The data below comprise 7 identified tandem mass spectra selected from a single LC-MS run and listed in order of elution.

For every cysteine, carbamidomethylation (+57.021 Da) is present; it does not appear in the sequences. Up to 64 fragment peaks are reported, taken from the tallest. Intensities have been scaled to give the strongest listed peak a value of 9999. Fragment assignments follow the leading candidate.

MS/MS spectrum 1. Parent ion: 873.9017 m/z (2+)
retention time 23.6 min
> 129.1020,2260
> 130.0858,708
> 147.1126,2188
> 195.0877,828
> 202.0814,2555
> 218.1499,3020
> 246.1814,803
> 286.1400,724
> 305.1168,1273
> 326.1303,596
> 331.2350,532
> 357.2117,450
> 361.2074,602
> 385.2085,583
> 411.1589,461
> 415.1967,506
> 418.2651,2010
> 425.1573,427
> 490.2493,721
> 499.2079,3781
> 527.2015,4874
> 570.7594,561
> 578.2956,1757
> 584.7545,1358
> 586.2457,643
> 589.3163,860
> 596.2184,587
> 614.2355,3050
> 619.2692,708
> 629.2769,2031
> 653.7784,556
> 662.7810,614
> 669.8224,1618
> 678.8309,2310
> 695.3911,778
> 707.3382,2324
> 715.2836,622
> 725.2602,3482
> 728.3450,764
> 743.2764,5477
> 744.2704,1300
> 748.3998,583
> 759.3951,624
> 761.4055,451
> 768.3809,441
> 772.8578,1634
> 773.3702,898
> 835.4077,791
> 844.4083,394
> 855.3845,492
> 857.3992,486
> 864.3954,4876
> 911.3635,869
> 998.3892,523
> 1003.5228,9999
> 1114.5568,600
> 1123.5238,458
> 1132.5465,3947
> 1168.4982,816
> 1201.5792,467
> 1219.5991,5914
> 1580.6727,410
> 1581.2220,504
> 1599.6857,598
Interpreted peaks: [(147.1126, "y1"), (218.1499, "y2"), (331.2350, "y3"), (418.2651, "y4"), (578.2956, "y5"), (748.3998, "y7"), (1003.5228, "y10"), (1219.5991, "y12"), (678.8309, "y13^2"), (707.3382, "y14^2"), (772.8578, "y15^2"), (202.0814, "b2"), (527.2015, "b5"), (614.2355, "b6"), (743.2764, "b7"), (911.3635, "b9"), (998.3892, "b10"), (1168.4982, "b12"), (584.7545, "b12^2"), (1599.6857, "b16"), (129.1020, "y1-H2O"), (130.0858, "y1-NH3"), (1114.5568, "y11-H2O"), (1201.5792, "y12-H2O"), (669.8224, "y13-H2O^2"), (596.2184, "b6-H2O"), (725.2602, "b7-H2O"), (499.2079, "a5"), (715.2836, "a7"), (864.3954, "prec-H2O^2"), (195.0877, "internal-GH"), (326.1303, "internal-MGH"), (411.1589, "internal-GHSE")]
Likeliest peptide: SNMGHSEPASGLCSLAK via the M+1 peak 0.99
Mods: only the fixed ones; Elemental formula: C70H116N22O26S2; Cleavages seen: 13 of 16; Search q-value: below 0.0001; Protein's organism: Psylliodes chrysocephalus

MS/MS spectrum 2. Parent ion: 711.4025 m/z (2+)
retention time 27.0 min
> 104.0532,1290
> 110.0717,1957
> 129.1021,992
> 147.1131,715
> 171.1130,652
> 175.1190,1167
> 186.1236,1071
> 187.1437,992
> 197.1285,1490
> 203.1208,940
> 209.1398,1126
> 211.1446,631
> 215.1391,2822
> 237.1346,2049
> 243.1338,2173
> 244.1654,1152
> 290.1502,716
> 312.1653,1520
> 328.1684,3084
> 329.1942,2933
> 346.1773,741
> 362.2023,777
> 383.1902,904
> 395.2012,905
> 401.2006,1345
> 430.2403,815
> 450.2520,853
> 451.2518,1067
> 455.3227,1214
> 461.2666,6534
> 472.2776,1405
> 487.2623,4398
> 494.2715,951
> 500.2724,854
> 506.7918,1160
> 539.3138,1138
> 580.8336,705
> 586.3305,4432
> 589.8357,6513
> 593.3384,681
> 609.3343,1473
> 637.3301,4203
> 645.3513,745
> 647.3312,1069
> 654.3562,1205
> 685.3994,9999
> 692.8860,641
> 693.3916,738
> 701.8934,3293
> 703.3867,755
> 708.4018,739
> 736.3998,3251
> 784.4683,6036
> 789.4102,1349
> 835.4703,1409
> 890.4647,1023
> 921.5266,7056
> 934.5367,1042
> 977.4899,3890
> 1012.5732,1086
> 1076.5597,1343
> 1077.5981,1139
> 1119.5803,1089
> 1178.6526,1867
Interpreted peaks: [(175.1190, "y1"), (329.1942, "y3"), (430.2403, "y4"), (487.2623, "y5"), (586.3305, "y6"), (685.3994, "y7"), (784.4683, "y8"), (921.5266, "y9"), (461.2666, "y9^2"), (539.3138, "y11^2"), (589.8357, "y12^2"), (654.3562, "y13^2"), (243.1338, "b2"), (401.2006, "b4"), (500.2724, "b5"), (637.3301, "b6"), (736.3998, "b7"), (835.4703, "b8"), (934.5367, "b9"), (312.1653, "y3-NH3"), (580.8336, "y12-H2O^2"), (645.3513, "y13-H2O^2"), (383.1902, "b4-H2O"), (215.1391, "a2"), (472.2776, "a5"), (609.3343, "a6"), (708.4018, "a7"), (701.8934, "prec-H2O^2"), (209.1398, "internal-VH-CO"), (237.1346, "internal-VH"), (395.2012, "internal-TGVH"), (110.0717, "immonium H")]
Likeliest peptide: LETGVHVVVGTPGR via the M+1 peak 0.99
Mods: none; Elemental formula: C62H105N19O19; Cleavages seen: 12 of 13; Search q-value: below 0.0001; Protein's organism: Psylliodes chrysocephalus

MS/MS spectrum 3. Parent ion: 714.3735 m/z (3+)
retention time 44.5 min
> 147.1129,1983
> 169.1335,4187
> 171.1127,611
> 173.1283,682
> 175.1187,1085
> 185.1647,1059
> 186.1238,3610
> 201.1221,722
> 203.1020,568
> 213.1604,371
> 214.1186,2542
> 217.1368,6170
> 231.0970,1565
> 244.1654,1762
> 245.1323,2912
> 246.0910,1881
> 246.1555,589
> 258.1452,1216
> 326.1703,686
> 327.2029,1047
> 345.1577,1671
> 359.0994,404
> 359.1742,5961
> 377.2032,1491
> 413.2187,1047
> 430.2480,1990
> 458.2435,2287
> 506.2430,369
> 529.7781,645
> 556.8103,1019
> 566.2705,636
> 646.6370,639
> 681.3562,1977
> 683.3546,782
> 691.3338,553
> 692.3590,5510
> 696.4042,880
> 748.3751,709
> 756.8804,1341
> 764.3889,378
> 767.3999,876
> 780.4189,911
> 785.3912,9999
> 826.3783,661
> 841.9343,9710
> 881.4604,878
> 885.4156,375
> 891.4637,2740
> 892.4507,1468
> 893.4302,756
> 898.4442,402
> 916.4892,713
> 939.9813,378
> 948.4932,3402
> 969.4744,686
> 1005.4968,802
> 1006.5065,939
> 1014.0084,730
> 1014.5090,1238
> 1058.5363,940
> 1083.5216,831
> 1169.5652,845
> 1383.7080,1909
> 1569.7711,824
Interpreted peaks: [(147.1129, "y1"), (377.2032, "y3"), (506.2430, "y4"), (529.7781, "y9^2"), (1383.7080, "y12"), (692.3590, "y12^2"), (756.8804, "y13^2"), (1569.7711, "y14"), (785.3912, "y14^2"), (841.9343, "y15^2"), (891.4637, "y16^2"), (948.4932, "y17^2"), (1014.0084, "y18^2"), (245.1323, "b2"), (359.1742, "b3"), (458.2435, "b4"), (258.1452, "y2-H2O"), (683.3546, "y12-H2O^2"), (939.9813, "y17-NH3^2"), (1005.4968, "y18-NH3^2"), (217.1368, "a2"), (430.2480, "a4"), (171.1127, "internal-IG"), (185.1647, "internal-VI-CO"), (186.1238, "internal-NV-CO"), (203.1020, "internal-ET-CO"), (213.1604, "internal-VI"), (214.1186, "internal-NV"), (231.0970, "internal-ET"), (246.0910, "internal-MN"), (326.1703, "internal-PID"), (327.2029, "internal-NVI"), (345.1577, "internal-MNV"), (1014.5090, "y18^2 13C")]
Likeliest peptide: IMNVIGEPIDERGPIETEK via the M+1 peak 0.99
Mods: none; Elemental formula: C92H154N24O32S; Cleavages seen: 11 of 18; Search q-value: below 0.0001; Protein's organism: Psylliodes chrysocephalus

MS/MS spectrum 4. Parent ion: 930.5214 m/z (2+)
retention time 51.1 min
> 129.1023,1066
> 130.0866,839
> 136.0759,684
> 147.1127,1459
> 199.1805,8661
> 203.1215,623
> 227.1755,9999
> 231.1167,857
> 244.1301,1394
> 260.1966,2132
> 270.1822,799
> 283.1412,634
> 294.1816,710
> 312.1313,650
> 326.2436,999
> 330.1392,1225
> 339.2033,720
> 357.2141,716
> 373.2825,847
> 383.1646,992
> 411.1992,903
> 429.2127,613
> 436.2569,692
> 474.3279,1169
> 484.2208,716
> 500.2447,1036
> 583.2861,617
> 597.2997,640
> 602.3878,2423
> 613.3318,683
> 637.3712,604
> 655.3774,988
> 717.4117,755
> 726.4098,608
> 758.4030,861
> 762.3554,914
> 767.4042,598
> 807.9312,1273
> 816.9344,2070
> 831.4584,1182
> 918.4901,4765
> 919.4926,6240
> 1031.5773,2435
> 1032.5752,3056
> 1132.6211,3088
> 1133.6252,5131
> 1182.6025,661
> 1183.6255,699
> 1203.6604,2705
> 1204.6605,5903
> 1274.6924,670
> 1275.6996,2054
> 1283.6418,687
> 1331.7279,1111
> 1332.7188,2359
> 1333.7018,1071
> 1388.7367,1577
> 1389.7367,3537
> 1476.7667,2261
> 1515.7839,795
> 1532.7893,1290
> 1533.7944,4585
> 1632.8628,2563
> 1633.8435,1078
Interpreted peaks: [(147.1127, "y1"), (260.1966, "y2"), (373.2825, "y3"), (474.3279, "y4"), (602.3878, "y6"), (717.4117, "y7"), (831.4584, "y8"), (918.4901, "y9"), (1031.5773, "y10"), (1132.6211, "y11"), (1203.6604, "y12"), (1274.6924, "y13"), (1331.7279, "y14"), (1388.7367, "y15"), (1532.7893, "y17"), (227.1755, "b2"), (326.2436, "b3"), (655.3774, "b8"), (726.4098, "b9"), (129.1023, "y1-H2O"), (130.0866, "y1-NH3"), (637.3712, "b8-H2O"), (199.1805, "a2"), (244.1301, "internal-VGS"), (270.1822, "internal-IVG"), (357.2141, "internal-IVGS"), (919.4926, "y9 13C"), (1032.5752, "y10 13C"), (1133.6252, "y11 13C"), (1204.6605, "y12 13C"), (1275.6996, "y13 13C"), (1389.7367, "y15 13C"), (1533.7944, "y17 13C")]
Likeliest peptide: LIVGSGGAATISNDGATILK via the M+2 peak 0.99
Mods: none; Elemental formula: C80H140N22O28; Cleavages seen: 16 of 19; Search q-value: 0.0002; Protein's organism: Psylliodes chrysocephalus

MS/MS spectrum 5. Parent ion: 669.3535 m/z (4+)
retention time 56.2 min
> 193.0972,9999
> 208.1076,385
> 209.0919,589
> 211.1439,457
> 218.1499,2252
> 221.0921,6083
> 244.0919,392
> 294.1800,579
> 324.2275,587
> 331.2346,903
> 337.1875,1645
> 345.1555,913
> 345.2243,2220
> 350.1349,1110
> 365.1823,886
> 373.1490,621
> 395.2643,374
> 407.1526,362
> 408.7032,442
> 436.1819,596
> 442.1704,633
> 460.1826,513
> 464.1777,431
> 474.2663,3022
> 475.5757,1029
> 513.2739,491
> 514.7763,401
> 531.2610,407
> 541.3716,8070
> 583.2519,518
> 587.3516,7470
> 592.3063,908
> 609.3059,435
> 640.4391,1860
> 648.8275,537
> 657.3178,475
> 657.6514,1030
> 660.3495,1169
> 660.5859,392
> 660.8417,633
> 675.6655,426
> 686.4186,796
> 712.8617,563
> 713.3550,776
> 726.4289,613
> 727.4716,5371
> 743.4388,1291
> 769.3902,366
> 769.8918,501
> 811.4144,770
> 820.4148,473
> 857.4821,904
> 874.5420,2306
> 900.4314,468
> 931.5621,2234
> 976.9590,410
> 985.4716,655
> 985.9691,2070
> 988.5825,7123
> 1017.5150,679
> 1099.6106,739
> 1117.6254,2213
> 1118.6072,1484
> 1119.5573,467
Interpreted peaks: [(345.2243, "y3"), (474.2663, "y4"), (587.3516, "y5"), (294.1800, "y5^2"), (686.4186, "y6"), (743.4388, "y7"), (857.4821, "y8"), (1017.5150, "y9"), (208.1076, "b2-H2O"), (209.0919, "b2-NH3"), (365.1823, "b4-NH3"), (592.3063, "b6-H2O"), (408.7032, "b8-H2O^2"), (514.7763, "b10-H2O^2"), (648.8275, "b12-H2O^2"), (712.8617, "b13-H2O^2"), (713.3550, "b13-NH3^2"), (769.8918, "b14-NH3^2"), (820.4148, "b15-NH3^2"), (900.4314, "b16-NH3^2"), (985.4716, "b18-H2O^2"), (985.9691, "b18-NH3^2")]
Likeliest peptide: QPGVIDSHLVMHQLTCNGVLEGIR via the M+1 peak 0.85
Mods: only the fixed ones; Elemental formula: C114H189N35O35S2; Cleavages seen: 7 of 23; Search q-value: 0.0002; Protein's organism: Psylliodes chrysocephalus

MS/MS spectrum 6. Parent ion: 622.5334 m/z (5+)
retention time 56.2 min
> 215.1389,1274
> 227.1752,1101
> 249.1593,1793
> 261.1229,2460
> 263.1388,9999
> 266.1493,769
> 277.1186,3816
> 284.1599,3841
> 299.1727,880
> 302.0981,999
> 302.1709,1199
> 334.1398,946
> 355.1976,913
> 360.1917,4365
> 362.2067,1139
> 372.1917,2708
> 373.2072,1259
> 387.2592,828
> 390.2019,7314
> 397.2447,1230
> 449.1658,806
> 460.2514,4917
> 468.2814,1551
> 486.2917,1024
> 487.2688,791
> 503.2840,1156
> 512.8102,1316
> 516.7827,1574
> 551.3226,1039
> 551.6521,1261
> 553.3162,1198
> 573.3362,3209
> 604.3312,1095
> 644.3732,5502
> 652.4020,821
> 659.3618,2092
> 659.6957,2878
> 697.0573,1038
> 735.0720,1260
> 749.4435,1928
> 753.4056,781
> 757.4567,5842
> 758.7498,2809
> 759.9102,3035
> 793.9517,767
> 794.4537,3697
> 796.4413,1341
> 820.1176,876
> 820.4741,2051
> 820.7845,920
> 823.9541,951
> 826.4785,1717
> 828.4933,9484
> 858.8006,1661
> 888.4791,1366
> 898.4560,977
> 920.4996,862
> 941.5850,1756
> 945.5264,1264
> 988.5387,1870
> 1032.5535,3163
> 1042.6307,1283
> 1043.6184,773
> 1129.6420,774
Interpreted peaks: [(553.3162, "y5"), (749.4435, "y7"), (820.4741, "y8"), (1032.5535, "y10"), (516.7827, "y10^2"), (759.9102, "y14^2"), (823.9541, "y15^2"), (888.4791, "y16^2"), (988.5387, "y18^2"), (659.3618, "y18^3"), (697.0573, "y19^3"), (735.0720, "y20^3"), (758.7498, "y21^3"), (796.4413, "y22^3"), (820.1176, "y23^3"), (920.4996, "y26^3"), (299.1727, "internal-LAN"), (302.0981, "internal-GED"), (334.1398, "internal-FGE"), (355.1976, "internal-EKP"), (449.1658, "internal-FGED"), (468.2814, "internal-IEKP"), (487.2688, "internal-KPFN"), (659.6957, "y18^3 13C")]
Likeliest peptide: SIFGEDALANLSIEKPFNKPDAPVAGHIR via the M+2 peak 0.95
Mods: none; Elemental formula: C140H220N38O42; Cleavages seen: 14 of 28; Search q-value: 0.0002; Protein's organism: Psylliodes chrysocephalus

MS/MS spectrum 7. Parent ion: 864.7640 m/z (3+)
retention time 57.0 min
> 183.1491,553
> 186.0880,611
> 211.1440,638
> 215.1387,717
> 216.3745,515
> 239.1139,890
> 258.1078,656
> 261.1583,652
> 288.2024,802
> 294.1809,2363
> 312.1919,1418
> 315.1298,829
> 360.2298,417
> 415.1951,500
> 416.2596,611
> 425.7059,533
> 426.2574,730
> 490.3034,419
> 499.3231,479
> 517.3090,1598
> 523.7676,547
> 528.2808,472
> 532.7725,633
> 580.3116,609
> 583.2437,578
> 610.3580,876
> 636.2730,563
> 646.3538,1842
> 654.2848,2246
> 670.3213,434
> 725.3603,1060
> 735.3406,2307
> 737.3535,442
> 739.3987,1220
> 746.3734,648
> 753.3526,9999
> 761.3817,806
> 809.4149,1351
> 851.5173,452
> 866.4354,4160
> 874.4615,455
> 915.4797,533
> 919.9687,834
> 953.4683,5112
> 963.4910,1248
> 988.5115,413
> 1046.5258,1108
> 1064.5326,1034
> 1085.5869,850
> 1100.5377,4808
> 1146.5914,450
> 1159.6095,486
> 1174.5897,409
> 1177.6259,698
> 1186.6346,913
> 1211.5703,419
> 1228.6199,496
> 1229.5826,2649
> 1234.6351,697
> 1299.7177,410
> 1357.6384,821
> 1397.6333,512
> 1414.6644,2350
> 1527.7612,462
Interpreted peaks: [(288.2024, "y2"), (416.2596, "y3"), (517.3090, "y4"), (646.3538, "y5"), (809.4149, "y6"), (866.4354, "y7"), (953.4683, "y8"), (1100.5377, "y9"), (1229.5826, "y10"), (1357.6384, "y11"), (1414.6644, "y12"), (919.9687, "y16^2"), (239.1139, "b2"), (583.2437, "b5"), (654.2848, "b6"), (753.3526, "b7"), (425.7059, "b8^2"), (963.4910, "b9"), (1064.5326, "b10"), (532.7725, "b10^2"), (1177.6259, "b11"), (1234.6351, "b12"), (746.3734, "b14^2"), (1211.5703, "y10-H2O"), (670.3213, "y11-H2O^2"), (1397.6333, "y12-NH3"), (636.2730, "b6-H2O"), (735.3406, "b7-H2O"), (1046.5258, "b10-H2O"), (523.7676, "b10-H2O^2"), (1159.6095, "b11-H2O"), (580.3116, "b11-H2O^2"), (725.3603, "a7"), (183.1491, "internal-PL-CO"), (186.0880, "internal-GQ"), (211.1440, "internal-PL"), (215.1387, "internal-LT"), (258.1078, "internal-QE"), (294.1809, "internal-PLT-H2O"), (312.1919, "internal-PLT"), (315.1298, "internal-QDA"), (610.3580, "internal-PLTLGQ")]
Likeliest peptide: THTQDAVPLTLGQEFSGYETQIR via the M+1 peak 0.99
Mods: none; Elemental formula: C113H175N31O39; Cleavages seen: 18 of 22; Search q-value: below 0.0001; Protein's organism: Psylliodes chrysocephalus

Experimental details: Sample organism: Psylliodes chrysocephalus. Sample details: material: whole body, adult females (pool of 4). Digestion protease: trypsin. Measured on Q Exactive (HCD).